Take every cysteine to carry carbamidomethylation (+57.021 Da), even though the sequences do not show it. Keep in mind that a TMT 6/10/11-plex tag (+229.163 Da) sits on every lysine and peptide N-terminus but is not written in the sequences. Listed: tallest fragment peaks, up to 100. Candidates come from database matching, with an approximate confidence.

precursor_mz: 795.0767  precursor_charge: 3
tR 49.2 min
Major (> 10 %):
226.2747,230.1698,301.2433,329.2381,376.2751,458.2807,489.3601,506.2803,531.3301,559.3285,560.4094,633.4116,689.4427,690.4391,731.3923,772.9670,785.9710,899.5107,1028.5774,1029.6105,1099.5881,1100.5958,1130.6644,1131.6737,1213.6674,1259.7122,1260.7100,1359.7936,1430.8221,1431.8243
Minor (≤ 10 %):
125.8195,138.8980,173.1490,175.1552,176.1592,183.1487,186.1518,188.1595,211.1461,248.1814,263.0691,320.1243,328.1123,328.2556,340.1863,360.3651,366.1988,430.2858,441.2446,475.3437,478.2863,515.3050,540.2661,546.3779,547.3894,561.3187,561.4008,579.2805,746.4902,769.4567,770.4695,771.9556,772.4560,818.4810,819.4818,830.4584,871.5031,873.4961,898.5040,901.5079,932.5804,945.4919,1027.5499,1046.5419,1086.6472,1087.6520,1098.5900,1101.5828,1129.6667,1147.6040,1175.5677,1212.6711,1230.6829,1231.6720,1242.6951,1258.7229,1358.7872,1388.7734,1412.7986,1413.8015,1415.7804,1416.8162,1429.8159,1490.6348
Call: FEPQVDTEAEDM(ox)ISAVK
Certainty: 99%
Elemental formula: C98[13C]8H169N21[15N]2O36S
Monoisotopic mass: 2382.2030 Da
Mass error: +2.2 ppm
Cleavages seen: 11 of 16
Organism: Homo sapiens
Measured neutral mass: 2382.208 Da
Assignments: 230.1698 -> whole tag; 376.2751 -> y1; 475.3437 -> y2; 478.2863 -> a2; 506.2803 -> b2; 546.3779 -> y3; 633.4116 -> y4; 731.3923 -> b4; 746.4902 -> y5; 830.4584 -> b5; 945.4919 -> b6; 1046.5419 -> b7; 1175.5677 -> b8

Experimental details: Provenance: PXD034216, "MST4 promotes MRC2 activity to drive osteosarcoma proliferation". Taxonomy: Homo sapiens. Recorded for this sample: strain: SaOS-2; material: osteosarcoma cells; tmt mix: MST4 overexpression and empty vector control, three replicates each. Enzyme used for proteolysis: trypsin. Precursors were fragmented using HCD; instrument: Orbitrap Fusion.